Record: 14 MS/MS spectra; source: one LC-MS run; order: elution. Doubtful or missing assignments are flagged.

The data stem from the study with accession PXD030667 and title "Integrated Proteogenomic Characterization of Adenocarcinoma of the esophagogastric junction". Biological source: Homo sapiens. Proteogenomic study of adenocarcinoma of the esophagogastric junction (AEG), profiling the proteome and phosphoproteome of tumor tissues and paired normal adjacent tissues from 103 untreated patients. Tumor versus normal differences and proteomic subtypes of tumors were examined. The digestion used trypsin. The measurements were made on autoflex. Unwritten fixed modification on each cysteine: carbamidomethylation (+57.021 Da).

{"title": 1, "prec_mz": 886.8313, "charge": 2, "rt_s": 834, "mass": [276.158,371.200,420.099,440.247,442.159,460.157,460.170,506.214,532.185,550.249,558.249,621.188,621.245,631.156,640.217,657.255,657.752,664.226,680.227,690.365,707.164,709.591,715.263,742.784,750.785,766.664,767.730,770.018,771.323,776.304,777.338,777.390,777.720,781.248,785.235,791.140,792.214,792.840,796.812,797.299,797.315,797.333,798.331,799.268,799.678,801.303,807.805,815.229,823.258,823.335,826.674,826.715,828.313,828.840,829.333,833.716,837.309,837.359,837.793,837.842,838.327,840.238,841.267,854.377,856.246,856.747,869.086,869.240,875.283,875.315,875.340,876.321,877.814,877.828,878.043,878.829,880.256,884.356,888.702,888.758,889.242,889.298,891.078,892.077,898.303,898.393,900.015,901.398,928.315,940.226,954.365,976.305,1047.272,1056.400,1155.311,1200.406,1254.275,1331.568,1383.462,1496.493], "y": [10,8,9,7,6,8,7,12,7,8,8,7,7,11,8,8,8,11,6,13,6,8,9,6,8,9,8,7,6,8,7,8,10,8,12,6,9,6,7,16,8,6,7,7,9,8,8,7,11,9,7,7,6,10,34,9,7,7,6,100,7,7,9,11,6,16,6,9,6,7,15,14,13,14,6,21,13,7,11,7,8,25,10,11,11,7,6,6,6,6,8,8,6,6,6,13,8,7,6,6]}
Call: TGDADLSHTS[+79.9663]SDDESR
Confidence in the match: 0.55
Competing matches: TGDADLSHTSS[+79.9663]DDESR (0.45)
Positional isomers that this scan does not fully resolve.
Neutral mass: 1771.648 Da
Peak labels (first sequence):
506.214: y4
621.245: y5
875.283: y7
1200.406: y10
657.255: y11^2+
807.805: y14^2+
460.170: b5
797.333: b8
898.393: b9
442.159: b5-18
750.785: b15-98^2+
837.842: precursor-98^2+
877.828: precursor-18^2+
657.752: y11^2+ isotope

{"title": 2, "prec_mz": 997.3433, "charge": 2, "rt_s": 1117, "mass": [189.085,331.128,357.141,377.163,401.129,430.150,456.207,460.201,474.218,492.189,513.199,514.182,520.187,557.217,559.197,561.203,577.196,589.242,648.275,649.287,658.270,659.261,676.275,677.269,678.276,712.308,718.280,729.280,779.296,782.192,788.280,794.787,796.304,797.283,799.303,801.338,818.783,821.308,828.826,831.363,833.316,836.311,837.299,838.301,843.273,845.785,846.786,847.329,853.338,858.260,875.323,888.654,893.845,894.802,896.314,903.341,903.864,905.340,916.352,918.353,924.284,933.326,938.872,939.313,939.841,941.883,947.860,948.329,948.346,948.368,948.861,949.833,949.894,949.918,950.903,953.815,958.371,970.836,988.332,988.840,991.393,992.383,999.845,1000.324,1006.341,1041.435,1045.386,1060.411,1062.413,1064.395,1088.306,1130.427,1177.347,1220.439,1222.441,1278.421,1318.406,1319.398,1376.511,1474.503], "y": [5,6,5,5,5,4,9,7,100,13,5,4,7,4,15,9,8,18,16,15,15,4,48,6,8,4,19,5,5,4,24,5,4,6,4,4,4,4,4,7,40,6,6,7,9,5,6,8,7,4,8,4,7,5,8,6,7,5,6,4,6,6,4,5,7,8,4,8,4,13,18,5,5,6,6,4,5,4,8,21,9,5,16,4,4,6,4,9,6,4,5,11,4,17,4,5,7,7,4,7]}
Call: SDTDTGVCS[+79.9663]GTDEDPDDK
Confidence in the match: 0.90
Competing matches: SDTDTGVCSGT[+79.9663]DEDPDDK (0.05)
Positional isomers that this scan does not fully resolve.
Precursor error: -3.0 ppm
Explained intensity: 51%
Cleavages seen: 13 of 17
Neutral mass: 1992.672 Da
Peak labels (first sequence):
377.163: y3
474.218: y4
589.242: y5
718.280: y6
833.316: y7
991.393: y9
1318.406: y11
1474.503: y13
788.280: y14^2+
845.785: y15^2+
896.314: y16^2+
953.815: y17^2+
520.187: b5
676.275: b7
836.311: b8
456.207: y4-18
916.352: y8-18
1060.411: y10-98
1220.439: y11-98
1376.511: y13-98
847.329: y16-98^2+
401.129: b4-18
559.197: b6-18
658.270: b7-18
905.340: b9-98
492.189: a5
948.368: precursor-98^2+
988.332: precursor-18^2+
988.840: precursor-17^2+

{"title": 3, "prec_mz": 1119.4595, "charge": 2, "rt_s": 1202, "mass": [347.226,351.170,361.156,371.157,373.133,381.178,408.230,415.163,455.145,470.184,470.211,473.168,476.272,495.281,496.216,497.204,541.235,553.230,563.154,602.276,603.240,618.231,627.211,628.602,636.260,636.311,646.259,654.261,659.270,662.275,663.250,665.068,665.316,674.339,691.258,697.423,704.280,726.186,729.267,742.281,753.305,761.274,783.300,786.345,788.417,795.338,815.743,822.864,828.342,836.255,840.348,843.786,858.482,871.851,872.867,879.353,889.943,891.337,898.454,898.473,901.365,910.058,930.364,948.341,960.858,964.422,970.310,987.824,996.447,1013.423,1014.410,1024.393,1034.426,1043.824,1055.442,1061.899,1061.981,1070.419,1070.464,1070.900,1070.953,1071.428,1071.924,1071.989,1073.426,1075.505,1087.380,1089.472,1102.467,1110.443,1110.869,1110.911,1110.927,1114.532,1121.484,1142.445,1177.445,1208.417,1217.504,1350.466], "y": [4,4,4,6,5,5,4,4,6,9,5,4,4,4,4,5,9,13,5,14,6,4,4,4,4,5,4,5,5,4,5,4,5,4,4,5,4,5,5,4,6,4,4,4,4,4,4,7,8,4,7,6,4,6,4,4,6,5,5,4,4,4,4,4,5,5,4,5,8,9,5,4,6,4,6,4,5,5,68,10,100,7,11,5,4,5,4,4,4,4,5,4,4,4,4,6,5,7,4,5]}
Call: [-17.0265]-QTPADGEASGESEPAKGS[+79.9663]EEAK
Confidence in the match: 0.90
Competing matches: -
Precursor error: +1.6 ppm
Explained intensity: 28%
Cleavages seen: 8 of 21
Neutral mass: 2236.904 Da
Peak labels:
828.342: y7
996.447: y9
871.851: y17^2+
1013.423: y20^2+
381.178: b4
553.230: b6
753.305: b8
840.348: b9
602.276: y6-98
898.454: y9-98
1114.532: y11-98
662.275: y12-18^2+
822.864: y17-98^2+
964.422: y20-98^2+
1055.442: y21-17^2+
879.353: b10-18
1070.464: precursor-98^2+
1110.443: precursor-18^2+
1110.927: precursor-17^2+

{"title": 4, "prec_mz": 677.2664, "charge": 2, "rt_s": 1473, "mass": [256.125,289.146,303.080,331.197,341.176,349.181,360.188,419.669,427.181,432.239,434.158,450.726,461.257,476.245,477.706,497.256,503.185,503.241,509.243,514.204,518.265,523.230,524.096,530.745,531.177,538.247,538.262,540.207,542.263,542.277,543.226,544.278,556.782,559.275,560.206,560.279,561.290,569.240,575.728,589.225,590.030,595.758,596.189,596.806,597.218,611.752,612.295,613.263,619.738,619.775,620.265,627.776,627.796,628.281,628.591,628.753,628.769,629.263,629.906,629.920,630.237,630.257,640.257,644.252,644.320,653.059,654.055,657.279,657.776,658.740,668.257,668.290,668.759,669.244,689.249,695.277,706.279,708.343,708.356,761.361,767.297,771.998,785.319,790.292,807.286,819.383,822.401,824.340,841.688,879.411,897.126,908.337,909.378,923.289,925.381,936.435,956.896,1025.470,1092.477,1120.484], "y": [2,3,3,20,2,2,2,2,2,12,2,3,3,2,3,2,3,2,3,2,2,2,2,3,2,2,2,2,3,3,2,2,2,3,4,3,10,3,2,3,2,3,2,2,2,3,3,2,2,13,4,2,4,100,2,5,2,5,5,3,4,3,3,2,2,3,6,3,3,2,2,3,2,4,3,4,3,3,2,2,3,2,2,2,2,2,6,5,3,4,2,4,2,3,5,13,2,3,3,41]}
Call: YSS[+79.9663]GGNFETPSK
Confidence in the match: 0.50
Competing matches: YS[+79.9663]SGGNFETPSK (0.45)
Positional isomers that this scan does not fully resolve.
Neutral mass: 1352.518 Da
Peak labels (first sequence):
331.197: y3
432.239: y4
561.290: y5
708.356: y6
822.401: y7
879.411: y8
936.435: y9
503.241: y10-98^2+
543.226: y10-18^2+
1092.477: y11-98
695.277: b7-98
925.381: b9-98
628.281: precursor-98^2+
668.257: precursor-18^2+
668.759: precursor-17^2+

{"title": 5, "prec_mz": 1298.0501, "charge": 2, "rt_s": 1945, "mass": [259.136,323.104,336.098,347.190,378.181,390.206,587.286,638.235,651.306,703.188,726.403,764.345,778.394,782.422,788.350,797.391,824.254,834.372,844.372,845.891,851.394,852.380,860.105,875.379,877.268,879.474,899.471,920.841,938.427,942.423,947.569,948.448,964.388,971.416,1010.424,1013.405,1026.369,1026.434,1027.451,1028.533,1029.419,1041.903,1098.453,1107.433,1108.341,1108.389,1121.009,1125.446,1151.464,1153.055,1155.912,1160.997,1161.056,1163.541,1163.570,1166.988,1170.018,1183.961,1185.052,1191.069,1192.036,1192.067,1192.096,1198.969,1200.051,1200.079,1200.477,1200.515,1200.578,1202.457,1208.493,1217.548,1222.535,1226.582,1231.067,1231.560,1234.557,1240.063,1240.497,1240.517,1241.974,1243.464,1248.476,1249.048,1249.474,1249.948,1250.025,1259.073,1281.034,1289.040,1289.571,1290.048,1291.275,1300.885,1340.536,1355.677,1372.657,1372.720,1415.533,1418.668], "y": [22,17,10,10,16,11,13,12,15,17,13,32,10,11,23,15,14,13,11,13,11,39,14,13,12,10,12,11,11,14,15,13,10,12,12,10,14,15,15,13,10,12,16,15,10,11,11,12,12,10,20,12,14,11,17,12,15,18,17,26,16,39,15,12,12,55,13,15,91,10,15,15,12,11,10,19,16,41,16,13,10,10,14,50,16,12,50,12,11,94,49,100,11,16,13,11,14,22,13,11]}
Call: EQGTESRSS[+79.9663]T[+79.9663]PLPTISSSAENTR
Confidence in the match: 0.50
Competing matches: EQGTESRS[+79.9663]ST[+79.9663]PLPTISSSAENTR (0.15); EQGTESRS[+79.9663]S[+79.9663]TPLPTISSSAENTR (0.10)
Positional isomers that this scan does not fully resolve.
Neutral mass: 2594.086 Da
Peak labels (first sequence):
390.206: y3
764.345: y7
851.394: y8
1372.720: y13
788.350: b7
875.379: b8
259.136: y2-17
834.372: y8-17
1355.677: y13-17
1160.997: y21-17^2+
1415.533: b12-18
1151.464: b21-18^2+
1202.457: b22-17^2+
1249.048: precursor-98^2+
1289.040: precursor-18^2+

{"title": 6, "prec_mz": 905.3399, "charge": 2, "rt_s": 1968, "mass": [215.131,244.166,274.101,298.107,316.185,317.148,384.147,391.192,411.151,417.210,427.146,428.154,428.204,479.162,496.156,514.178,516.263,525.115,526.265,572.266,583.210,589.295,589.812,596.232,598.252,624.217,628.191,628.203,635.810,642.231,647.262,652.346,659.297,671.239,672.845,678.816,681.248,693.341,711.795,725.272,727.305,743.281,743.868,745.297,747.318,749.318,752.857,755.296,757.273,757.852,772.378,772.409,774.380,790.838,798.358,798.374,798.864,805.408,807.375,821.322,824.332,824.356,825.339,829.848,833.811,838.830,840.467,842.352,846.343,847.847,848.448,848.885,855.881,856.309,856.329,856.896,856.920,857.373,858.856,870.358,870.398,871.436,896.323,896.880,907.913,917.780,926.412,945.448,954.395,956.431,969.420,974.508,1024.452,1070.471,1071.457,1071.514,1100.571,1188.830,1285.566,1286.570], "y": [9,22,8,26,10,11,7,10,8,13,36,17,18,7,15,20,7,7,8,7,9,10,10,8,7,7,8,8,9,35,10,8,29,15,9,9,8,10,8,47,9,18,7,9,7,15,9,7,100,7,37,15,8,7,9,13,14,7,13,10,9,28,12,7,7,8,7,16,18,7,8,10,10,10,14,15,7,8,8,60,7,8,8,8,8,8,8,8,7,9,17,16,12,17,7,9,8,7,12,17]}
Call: [+42.0106]-S[+79.9663]EGESQTVLSSGS[+79.9663]DPK
Confidence in the match: 0.95
Competing matches: -
Precursor error: -5.6 ppm
Explained intensity: 40%
Cleavages seen: 7 of 15
Neutral mass: 1808.665 Da
Peak labels:
244.166: y2
583.210: y5
757.273: y7
870.358: y8
969.420: y9
1070.471: y10
1285.566: y12
525.115: b4
572.266: y6-98
659.297: y7-98
772.378: y8-98
871.436: y9-98
1100.571: y11-98
727.305: y14-18^2+
298.107: b3-98
427.146: b4-98
514.178: b5-98
642.231: b6-98
743.281: b7-98
842.352: b8-98
896.323: precursor-18^2+
274.101: GES internal
1286.570: y12 isotope

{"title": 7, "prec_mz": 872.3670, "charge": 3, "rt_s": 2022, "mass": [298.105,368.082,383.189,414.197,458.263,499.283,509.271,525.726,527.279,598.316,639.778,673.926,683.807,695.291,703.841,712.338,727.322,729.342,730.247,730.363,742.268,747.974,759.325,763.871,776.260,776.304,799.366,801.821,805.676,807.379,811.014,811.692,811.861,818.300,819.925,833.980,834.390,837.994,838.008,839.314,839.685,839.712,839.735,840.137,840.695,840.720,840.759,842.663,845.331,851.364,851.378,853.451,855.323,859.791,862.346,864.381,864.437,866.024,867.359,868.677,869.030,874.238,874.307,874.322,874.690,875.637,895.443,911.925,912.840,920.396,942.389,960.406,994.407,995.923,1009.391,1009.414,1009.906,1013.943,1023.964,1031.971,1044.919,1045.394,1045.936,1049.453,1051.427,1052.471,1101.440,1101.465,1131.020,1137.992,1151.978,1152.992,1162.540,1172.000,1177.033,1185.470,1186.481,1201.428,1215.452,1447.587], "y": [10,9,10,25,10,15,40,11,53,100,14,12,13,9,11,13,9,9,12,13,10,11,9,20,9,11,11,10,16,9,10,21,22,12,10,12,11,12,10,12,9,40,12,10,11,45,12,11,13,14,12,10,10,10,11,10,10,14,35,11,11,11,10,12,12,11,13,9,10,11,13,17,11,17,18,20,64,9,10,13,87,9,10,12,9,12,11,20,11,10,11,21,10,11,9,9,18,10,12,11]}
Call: SPQTLAPVGEDAM[+15.9949]KT[+79.9663]PS[+79.9663]PAAEDAR
Confidence in the match: 0.90
Competing matches: -
Precursor error: -8.8 ppm
Explained intensity: 38%
Cleavages seen: 8 of 23
Neutral mass: 2614.079 Da
Peak labels:
729.342: y7
818.300: y14^2+
1009.391: y18^2+
1044.919: y19^2+
1101.465: y20^2+
1151.978: y21^2+
414.197: b4
527.279: b5
598.316: b6
811.861: b15^2+
1185.470: b22^2+
712.338: y7-17
895.443: y9-98
874.322: y15-17^2+
862.346: y16-98^2+
960.406: y18-98^2+
995.923: y19-98^2+
1052.471: y20-98^2+
509.271: b5-18
851.378: b16-18^2+
1172.000: b23-98^2+
499.283: a5
839.712: precursor-98^3+
383.189: PVGE internal

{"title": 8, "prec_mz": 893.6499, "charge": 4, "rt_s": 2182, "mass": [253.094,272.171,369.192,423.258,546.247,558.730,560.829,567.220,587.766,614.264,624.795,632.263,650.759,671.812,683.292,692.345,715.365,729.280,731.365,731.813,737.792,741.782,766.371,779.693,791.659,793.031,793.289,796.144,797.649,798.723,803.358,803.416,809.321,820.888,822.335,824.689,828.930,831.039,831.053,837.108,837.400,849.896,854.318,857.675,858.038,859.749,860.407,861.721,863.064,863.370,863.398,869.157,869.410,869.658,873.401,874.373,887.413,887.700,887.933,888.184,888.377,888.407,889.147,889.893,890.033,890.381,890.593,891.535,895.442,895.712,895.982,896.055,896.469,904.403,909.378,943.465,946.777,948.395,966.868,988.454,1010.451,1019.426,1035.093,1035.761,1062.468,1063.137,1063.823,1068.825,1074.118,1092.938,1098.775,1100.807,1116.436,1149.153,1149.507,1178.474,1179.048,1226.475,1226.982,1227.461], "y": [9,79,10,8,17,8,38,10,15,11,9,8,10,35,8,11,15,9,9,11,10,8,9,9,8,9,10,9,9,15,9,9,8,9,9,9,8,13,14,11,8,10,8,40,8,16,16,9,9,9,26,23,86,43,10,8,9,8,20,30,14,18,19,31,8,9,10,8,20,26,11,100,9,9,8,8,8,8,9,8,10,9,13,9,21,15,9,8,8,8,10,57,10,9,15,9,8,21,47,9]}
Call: KVQIPVSRPDPEPVSDNEEDSY[+79.9663]DEEIHDPR
Confidence in the match: 0.55
Competing matches: -
Neutral mass: 3570.570 Da
Peak labels:
272.171: y2
766.371: y6
1010.451: y8
1226.475: y20^2+
1035.093: y26^3+
560.829: b10^2+
1062.468: b27^3+
1100.807: b28^3+
369.192: y3-18
891.535: b8-17
869.157: precursor-98^4+
889.147: precursor-18^4+
869.410: precursor-98^4+ isotope
869.658: precursor-98^4+ 2nd isotope
1226.982: y20^2+ isotope

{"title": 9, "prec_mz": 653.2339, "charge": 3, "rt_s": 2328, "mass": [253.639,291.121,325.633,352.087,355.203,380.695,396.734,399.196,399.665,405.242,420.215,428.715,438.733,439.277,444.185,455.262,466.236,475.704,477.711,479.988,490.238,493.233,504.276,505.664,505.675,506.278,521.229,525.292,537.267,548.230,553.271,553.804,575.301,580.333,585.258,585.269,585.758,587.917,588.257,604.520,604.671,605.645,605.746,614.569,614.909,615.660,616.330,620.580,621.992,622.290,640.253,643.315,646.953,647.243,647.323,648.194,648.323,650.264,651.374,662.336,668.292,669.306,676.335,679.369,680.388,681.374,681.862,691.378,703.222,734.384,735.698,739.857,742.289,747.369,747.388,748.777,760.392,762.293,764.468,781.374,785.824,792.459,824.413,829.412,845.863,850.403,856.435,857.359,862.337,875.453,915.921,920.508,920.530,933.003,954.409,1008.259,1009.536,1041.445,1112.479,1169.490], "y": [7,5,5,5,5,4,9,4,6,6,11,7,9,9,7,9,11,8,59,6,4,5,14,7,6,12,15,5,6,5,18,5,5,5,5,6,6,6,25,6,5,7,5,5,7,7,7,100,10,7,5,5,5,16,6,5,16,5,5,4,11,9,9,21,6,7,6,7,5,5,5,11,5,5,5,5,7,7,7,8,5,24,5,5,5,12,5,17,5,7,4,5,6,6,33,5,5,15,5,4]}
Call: HGRDDS[+79.9663]FDS[+79.9663]LDSFGSR
Confidence in the match: 0.90
Competing matches: -
Precursor error: -12.3 ppm
Explained intensity: 24%
Cleavages seen: 7 of 15
Neutral mass: 1956.680 Da
Peak labels:
466.236: y4
553.271: y5
668.292: y6
781.374: y7
605.746: y10^2+
291.121: b5^2+
505.675: b8^2+
703.222: b11^2+
850.403: y8-98
1112.479: y10-98
640.253: y11-98^2+
650.264: b6-98
325.633: b6-98^2+
620.580: precursor-98^3+
647.243: precursor-18^3+

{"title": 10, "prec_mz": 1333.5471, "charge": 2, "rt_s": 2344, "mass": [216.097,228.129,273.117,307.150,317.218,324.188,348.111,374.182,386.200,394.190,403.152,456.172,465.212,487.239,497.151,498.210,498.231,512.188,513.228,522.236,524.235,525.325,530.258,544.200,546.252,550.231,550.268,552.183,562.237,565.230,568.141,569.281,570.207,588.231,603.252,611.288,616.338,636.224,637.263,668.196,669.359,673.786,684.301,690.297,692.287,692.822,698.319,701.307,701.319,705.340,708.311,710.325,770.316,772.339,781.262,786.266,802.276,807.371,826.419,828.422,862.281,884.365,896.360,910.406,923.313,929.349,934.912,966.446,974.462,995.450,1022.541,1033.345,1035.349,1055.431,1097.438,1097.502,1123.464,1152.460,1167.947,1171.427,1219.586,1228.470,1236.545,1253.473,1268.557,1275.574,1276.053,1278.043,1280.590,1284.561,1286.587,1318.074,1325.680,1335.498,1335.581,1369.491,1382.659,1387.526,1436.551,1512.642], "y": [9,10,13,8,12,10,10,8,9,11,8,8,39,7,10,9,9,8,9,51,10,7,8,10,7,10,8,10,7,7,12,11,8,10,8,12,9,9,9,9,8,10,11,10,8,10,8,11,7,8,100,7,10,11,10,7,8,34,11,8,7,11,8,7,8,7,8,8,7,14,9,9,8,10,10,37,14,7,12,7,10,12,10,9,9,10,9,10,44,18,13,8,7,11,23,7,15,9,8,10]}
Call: ASNLEGESNSSET[+79.9663]PSTSTVWGGTCK
Confidence in the match: 0.35
Competing matches: ASNLEGESNSS[+79.9663]ETPSTSTVWGGTCK (0.25); ASNLEGESNS[+79.9663]SETPSTSTVWGGTCK (0.15); ASNLEGES[+79.9663]NSSETPSTSTVWGGTCK (0.15)
Positional isomers that this scan does not fully resolve.
Neutral mass: 2665.080 Da
Peak labels (first sequence):
465.212: y4
522.236: y5
708.311: y6
807.371: y7
995.450: y9
1280.590: y12
273.117: b3
386.200: b4
701.307: b7
690.297: y6-18
498.210: b5-17
884.365: b9-18
1369.491: b13-17
1284.561: precursor-98^2+
216.097: GGT internal

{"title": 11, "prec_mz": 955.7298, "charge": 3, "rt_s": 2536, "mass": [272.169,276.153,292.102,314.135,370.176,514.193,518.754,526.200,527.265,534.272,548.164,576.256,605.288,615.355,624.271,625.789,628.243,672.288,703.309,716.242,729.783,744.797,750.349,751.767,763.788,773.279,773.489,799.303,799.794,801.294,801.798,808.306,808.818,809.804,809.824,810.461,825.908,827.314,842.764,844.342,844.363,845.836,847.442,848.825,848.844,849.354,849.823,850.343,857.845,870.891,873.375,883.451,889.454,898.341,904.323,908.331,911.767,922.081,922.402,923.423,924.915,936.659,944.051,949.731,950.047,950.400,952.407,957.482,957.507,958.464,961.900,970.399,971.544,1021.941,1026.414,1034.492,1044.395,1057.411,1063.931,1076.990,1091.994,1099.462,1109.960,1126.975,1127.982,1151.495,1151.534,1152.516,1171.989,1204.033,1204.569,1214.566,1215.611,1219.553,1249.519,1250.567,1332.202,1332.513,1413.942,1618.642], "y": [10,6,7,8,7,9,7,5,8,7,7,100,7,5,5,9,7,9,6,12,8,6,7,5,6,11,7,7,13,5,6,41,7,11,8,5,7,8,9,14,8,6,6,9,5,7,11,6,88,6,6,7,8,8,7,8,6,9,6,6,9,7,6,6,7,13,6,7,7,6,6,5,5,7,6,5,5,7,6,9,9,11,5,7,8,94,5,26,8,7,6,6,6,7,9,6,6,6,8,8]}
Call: QENSNACHEMDDIAVPQEALSSS[+79.9663]PR
Confidence in the match: 0.60
Competing matches: QENSNACHEMDDIAVPQEALSS[+79.9663]SPR (0.20); QENSNACHEMDDIAVPQEALS[+79.9663]SSPR (0.05)
Positional isomers that this scan does not fully resolve.
Neutral mass: 2864.168 Da
Peak labels (first sequence):
272.169: y2
526.200: y4
1151.495: y10
576.256: y10^2+
1250.567: y11
625.789: y11^2+
716.242: b12^2+
808.306: b14^2+
857.845: b15^2+
970.399: b17^2+
1126.975: b20^2+
527.265: y10-98^2+
763.788: b13-18^2+
799.303: b14-18^2+
799.794: b14-17^2+
848.844: b15-18^2+
961.900: b17-17^2+
1026.414: b18-17^2+
949.731: precursor-18^3+
950.047: precursor-17^3+

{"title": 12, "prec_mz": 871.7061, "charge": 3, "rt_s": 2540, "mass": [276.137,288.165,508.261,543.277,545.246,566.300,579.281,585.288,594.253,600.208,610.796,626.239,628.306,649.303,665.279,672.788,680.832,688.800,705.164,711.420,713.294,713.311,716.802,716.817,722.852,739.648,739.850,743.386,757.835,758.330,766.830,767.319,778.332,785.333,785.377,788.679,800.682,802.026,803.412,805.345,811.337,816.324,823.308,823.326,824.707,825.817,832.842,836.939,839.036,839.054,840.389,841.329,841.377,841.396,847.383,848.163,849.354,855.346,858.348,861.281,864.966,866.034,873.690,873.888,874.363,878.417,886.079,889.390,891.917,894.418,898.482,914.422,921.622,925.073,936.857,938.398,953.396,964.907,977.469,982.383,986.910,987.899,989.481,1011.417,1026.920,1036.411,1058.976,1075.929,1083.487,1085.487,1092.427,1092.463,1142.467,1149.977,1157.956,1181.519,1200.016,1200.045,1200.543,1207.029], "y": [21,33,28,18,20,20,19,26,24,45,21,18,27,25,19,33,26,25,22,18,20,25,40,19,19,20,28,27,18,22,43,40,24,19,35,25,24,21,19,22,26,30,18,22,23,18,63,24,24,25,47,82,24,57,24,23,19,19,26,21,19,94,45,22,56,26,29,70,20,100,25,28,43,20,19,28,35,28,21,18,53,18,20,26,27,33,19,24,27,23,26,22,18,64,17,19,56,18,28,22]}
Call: NTVDLVTTCHIHSS[+79.9663]SDDEIDFK
Confidence in the match: 0.35
Competing matches: NTVDLVTTCHIHSSS[+79.9663]DDEIDFK (0.35); NTVDLVTTCHIHS[+79.9663]SSDDEIDFK (0.10)
Positional isomers that this scan does not fully resolve.
Neutral mass: 2612.096 Da
Peak labels (first sequence):
805.345: y13^2+
1092.463: y18^2+
1149.977: y19^2+
543.277: b5
743.386: b7
739.850: b13^2+
1026.920: y17-18^2+
858.348: b15-17^2+
839.054: precursor-98^3+
866.034: precursor-17^3+

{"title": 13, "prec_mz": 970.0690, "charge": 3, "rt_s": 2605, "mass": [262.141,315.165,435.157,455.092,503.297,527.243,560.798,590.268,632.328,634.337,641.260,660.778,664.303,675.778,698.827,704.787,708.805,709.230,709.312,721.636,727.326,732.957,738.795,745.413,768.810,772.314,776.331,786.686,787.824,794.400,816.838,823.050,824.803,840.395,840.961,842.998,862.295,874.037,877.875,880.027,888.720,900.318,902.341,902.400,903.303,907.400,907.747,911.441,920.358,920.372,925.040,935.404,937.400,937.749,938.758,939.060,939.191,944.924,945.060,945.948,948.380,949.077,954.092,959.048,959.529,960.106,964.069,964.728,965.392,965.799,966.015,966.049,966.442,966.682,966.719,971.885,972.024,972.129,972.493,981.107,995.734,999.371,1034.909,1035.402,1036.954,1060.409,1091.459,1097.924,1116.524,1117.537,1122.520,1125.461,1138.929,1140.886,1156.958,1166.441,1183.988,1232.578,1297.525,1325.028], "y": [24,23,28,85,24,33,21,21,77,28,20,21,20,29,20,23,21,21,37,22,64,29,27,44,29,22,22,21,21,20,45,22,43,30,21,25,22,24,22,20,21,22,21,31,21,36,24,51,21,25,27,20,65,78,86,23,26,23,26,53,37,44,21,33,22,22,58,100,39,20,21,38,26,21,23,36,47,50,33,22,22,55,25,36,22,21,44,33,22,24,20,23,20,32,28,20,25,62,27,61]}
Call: AKDPDAELACSM[+15.9949]QY[+79.9663]DDQELEQLSR
Confidence in the match: 0.55
Competing matches: AKDPDAELACS[+79.9663]M[+15.9949]QYDDQELEQLSR (0.35)
Positional isomers that this scan does not fully resolve.
Neutral mass: 2907.185 Da
Peak labels (first sequence):
503.297: y4
632.328: y5
745.413: y6
1117.537: y9
1232.578: y10
999.371: y15^2+
1034.909: y16^2+
1091.459: y17^2+
1297.525: y21^2+
315.165: b3
527.243: b5
727.326: b7
840.395: b8
911.441: b9
1138.929: b19^2+
709.312: b7-18
708.805: b13-17^2+
937.400: precursor-98^3+
964.069: precursor-18^3+
1035.402: y16^2+ isotope

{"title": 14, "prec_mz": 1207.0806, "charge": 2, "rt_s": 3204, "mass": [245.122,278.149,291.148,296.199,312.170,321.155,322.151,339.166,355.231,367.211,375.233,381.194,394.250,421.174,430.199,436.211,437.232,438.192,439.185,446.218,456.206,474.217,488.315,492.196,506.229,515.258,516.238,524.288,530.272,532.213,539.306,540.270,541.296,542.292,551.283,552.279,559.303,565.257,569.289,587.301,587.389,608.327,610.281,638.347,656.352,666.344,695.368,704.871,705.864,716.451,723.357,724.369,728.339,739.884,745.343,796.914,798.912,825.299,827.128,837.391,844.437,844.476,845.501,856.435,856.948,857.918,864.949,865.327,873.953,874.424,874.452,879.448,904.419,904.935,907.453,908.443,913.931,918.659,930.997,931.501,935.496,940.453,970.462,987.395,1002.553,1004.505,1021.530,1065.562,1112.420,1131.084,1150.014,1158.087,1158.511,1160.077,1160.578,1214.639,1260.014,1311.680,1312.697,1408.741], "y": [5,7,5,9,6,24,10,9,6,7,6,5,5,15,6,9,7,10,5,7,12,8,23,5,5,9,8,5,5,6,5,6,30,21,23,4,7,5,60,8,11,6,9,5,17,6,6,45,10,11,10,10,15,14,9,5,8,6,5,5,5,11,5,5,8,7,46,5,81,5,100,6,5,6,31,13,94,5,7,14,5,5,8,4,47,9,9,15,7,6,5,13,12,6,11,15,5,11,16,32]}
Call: GESLSLPGPS[+79.9663]PPPDGTEQVIISR
Confidence in the match: 0.98
Competing matches: -
Precursor error: -4.4 ppm
Explained intensity: 42%
Cleavages seen: 10 of 22
Neutral mass: 2412.147 Da
Peak labels:
375.233: y3
488.315: y4
587.389: y5
844.476: y7
1002.553: y9
1214.639: y11
1311.680: y12
656.352: y12^2+
1408.741: y13
704.871: y13^2+
913.931: y17^2+
970.462: y18^2+
474.217: b5
587.301: b6
245.122: y2-17
864.949: y17-98^2+
904.935: y17-18^2+
1021.530: y20-98^2+
456.206: b5-18
569.289: b6-18
666.344: b7-18
723.357: b8-18
907.453: b10-98
1004.505: b11-98
559.303: a6
1158.087: precursor-98^2+
565.257: PPPDGT internal